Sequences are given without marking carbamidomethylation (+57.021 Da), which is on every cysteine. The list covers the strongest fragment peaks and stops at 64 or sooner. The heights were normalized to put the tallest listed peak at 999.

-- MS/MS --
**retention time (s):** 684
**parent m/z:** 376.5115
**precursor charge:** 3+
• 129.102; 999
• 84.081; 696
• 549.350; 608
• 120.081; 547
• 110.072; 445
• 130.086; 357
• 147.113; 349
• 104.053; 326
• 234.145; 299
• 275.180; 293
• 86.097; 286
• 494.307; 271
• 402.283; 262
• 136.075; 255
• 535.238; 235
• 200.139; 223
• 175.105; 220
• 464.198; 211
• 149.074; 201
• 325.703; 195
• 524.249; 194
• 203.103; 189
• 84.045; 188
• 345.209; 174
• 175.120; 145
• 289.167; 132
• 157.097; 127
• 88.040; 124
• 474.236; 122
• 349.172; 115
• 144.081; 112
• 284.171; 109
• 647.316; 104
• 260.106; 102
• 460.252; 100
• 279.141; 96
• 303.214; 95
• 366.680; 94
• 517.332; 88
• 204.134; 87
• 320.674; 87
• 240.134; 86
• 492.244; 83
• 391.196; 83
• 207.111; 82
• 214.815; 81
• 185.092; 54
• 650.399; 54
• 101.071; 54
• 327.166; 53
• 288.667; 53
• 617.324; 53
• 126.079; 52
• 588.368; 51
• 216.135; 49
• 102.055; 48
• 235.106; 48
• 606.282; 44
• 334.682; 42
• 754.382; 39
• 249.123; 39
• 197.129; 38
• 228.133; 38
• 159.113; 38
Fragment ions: y1 (147.113), y2 (234.145), y3 (349.172), y4 (464.198), y5 (535.238), b3 (391.196), b4 (492.244), y1-H2O (129.102), y1-NH3 (130.086), b4-H2O (474.236), a2 (216.135), imm(K-NH3) (84.081), imm(D) (88.040), imm(F) (120.081)
Shortlist:
  KDFTTADDSK (almost certain, 99%)
PTMs: none
Molecular formula: C47H74N12O20
Precursor mass error: -1.4 ppm
Matched intensity: 38%
Bond coverage: 7 of 9
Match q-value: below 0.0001

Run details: The sample comes from Nasonia vitripennis. Peptides were generated by digestion with trypsin. Data were collected on Q Exactive HF.